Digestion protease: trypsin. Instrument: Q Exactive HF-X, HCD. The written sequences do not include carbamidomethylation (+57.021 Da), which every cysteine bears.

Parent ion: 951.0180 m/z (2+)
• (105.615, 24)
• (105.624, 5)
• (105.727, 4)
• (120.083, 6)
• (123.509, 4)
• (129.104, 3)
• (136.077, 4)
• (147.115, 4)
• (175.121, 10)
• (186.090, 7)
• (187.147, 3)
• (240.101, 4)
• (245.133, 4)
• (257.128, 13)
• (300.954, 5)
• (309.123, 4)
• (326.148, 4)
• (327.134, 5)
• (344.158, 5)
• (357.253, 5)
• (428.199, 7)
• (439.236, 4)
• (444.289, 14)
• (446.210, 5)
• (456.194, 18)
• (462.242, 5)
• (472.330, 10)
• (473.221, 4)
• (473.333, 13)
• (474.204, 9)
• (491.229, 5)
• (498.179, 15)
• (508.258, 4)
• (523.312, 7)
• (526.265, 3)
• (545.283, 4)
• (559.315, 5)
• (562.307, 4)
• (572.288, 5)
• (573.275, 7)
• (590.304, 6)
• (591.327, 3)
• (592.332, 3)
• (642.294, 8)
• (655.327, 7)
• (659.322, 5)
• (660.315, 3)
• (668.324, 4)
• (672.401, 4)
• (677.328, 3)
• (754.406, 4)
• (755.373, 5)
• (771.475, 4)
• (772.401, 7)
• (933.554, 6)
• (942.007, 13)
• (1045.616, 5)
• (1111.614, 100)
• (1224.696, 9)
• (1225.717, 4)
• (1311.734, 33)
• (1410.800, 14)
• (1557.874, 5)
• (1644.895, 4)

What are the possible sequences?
{"QGASFVSIPQDVIDSPIK": "very strong, 99%"}

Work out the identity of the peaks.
{"y10": 1111.614, "y12": 1311.734, "y4": 444.289, "y13": 1410.800, "precursor-H2O(2+)": 942.007, "b3": 257.128, "y11": 1224.696, "b5-NH3": 474.204, "b2": 186.090, "b6-NH3": 573.275, "b8-H2O": 772.401, "b6": 590.304, "F immonium": 120.083, "b4": 344.158, "y5": 559.315, "b7-H2O": 659.322, "b4-NH3": 327.134, "y3": 357.253, "b6-H2O": 572.288, "y14": 1557.874, "b5": 491.229, "y7": 771.475, "b5-H2O": 473.221, "y6": 672.401, "b4-H2O": 326.148, "y15": 1644.895, "a6": 562.307, "b3-NH3": 240.101, "y1": 147.115, "b7-NH3": 660.315, "b7": 677.328, "y1-H2O": 129.104}